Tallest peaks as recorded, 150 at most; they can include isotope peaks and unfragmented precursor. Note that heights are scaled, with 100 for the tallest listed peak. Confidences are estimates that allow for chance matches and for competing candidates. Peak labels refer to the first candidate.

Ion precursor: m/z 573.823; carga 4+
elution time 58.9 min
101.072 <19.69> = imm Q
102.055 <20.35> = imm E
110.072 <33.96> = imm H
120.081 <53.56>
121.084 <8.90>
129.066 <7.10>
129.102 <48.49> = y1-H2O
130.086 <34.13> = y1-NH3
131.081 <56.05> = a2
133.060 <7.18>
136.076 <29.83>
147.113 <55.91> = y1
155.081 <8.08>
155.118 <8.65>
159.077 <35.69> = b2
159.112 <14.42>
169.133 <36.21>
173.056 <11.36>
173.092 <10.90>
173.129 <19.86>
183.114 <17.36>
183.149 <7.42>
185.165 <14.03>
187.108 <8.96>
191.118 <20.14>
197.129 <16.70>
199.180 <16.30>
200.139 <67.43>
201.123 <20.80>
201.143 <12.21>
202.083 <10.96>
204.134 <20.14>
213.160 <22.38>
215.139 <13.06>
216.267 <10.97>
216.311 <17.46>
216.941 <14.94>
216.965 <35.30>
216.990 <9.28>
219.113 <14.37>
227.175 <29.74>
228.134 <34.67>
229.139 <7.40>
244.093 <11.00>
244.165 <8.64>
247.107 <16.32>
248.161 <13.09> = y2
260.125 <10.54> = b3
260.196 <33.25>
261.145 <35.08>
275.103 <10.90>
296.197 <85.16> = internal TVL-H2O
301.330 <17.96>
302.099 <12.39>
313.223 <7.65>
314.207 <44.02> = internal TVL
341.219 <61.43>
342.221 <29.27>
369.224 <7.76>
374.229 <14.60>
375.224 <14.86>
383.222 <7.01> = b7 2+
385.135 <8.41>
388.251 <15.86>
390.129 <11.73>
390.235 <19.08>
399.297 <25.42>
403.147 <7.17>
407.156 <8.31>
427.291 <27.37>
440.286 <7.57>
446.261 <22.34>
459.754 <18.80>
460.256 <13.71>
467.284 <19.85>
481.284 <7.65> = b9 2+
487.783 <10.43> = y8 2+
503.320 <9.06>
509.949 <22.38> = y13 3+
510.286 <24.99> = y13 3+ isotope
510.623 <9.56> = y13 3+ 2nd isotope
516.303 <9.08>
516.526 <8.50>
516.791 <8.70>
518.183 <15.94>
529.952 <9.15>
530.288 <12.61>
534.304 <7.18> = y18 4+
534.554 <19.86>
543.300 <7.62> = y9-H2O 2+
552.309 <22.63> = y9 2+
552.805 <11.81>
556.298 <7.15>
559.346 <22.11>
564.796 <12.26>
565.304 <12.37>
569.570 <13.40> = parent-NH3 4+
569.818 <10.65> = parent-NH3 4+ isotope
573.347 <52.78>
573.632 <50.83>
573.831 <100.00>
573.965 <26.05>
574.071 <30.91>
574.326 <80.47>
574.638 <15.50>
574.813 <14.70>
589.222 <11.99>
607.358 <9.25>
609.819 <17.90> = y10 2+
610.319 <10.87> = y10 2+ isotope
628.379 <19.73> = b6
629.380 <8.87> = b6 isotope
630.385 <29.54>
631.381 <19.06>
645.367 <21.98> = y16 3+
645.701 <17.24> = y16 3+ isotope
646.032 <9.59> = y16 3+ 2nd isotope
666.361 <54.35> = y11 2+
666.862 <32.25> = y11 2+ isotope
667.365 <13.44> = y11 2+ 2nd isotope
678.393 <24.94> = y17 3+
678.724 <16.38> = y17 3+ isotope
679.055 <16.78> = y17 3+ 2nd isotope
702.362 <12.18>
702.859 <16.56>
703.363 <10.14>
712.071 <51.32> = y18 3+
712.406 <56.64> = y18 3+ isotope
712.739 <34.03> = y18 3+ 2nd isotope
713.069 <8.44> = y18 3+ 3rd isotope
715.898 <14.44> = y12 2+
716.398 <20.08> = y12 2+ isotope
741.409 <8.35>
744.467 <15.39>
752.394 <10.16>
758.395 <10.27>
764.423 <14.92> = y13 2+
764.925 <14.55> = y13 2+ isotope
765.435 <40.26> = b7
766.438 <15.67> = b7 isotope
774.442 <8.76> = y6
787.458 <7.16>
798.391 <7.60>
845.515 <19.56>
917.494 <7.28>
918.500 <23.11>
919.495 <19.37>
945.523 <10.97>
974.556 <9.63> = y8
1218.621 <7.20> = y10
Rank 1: SATVLRHPVLDESLIREQTK
Confidence in the match: almost certain, 99%
Also possible: none in contention
Chemical formula: C99H170N30O32; Calculated mass: 2291.2597 Da; Explained intensity: 38%; Bond coverage: 13 of 19; Organism: Mus musculus; Observed mass: 2291.263 Da; Order taken from the database: S1-A2, L5-R6, S13-L14, I15-Q18

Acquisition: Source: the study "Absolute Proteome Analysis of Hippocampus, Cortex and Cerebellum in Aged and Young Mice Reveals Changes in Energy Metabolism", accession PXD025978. Species sampled: Mus musculus. Recorded for this sample: strain: C57BL/10J; extract: SDS lysate, MED FASP LysC and trypsin digest. Protein cleavage by trypsin. The peptide ions were fragmented by HCD; the mass spectrometer was Q Exactive HF.